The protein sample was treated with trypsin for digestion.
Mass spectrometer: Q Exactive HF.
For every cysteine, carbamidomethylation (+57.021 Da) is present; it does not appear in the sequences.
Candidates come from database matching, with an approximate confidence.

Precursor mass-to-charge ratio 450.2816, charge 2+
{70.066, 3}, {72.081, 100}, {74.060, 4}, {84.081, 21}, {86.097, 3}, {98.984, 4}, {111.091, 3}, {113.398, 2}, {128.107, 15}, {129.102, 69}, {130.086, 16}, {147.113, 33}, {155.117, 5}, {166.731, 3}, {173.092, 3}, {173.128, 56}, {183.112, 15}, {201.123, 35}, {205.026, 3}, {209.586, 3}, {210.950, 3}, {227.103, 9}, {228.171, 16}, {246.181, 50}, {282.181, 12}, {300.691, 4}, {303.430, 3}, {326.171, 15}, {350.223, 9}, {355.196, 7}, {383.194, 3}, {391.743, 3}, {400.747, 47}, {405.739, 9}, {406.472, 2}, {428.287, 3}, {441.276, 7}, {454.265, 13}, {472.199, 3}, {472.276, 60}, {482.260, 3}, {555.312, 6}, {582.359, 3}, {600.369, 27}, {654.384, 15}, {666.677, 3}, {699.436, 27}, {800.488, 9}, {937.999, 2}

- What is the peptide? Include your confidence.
  1. VTVKPEVK: almost certain, 99%

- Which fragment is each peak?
  y1+ (147.11), y2+ (246.18), y4+ (472.28), y5+ (600.37), y5++ (300.69), y6+ (699.44), y6++ (350.22), y7+ (800.49), y7++ (400.75), b2+ (201.12), b4+ (428.29), b6+ (654.38), y1-H2O+ (129.10), y1-NH3+ (130.09), y2-H2O+ (228.17), y4-H2O+ (454.27), y5-H2O+ (582.36), y7-H2O++ (391.74), b2-H2O+ (183.11), b3-H2O+ (282.18), a2+ (173.13), precursor-H2O++ (441.28), int(PE) (227.10), int(PEV) (326.17), int(KPE) (355.20), imm P (70.07), imm V (72.08), imm T (74.06), imm K-NH3 (84.08)

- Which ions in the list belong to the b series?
  b2, b4 and b6.

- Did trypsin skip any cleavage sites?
  No missed sites.